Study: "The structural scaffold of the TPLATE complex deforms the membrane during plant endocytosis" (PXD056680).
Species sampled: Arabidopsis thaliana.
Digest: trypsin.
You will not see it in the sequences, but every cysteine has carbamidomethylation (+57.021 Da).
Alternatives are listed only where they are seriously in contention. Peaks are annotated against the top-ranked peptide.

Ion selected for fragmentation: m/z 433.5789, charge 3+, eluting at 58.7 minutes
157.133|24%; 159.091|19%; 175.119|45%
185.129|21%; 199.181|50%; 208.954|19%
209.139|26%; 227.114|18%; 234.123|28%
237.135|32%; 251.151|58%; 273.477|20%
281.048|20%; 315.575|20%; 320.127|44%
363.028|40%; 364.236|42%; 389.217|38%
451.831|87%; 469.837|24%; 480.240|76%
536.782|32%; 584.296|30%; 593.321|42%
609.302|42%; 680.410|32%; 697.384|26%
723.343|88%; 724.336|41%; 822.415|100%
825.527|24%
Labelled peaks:
- y1 +R, 175.119
- y3 +VD, 389.217
- y5 +GY, 609.302
- y6 +N, 723.343
- y7 +V, 822.415
- y8 2+ +H, 480.240
- y9 2+ +L, 536.782
- y10 2+ +L, 593.321
- a2, 199.181
- internal-HV-CO, 209.139
- internal-HV, 237.135
- internal-LH, 251.151
- internal-LLH, 364.236
Possible identities:
- ILLHVNGYVDR (prob. 0.99)
PTMs: none
Precursor mass error: +0.5 ppm
Explained intensity: 55%
Bonds covered: 8 of 10
Observed mass: 1297.715 Da
Order taken from the database: G7-Y8, V9-D10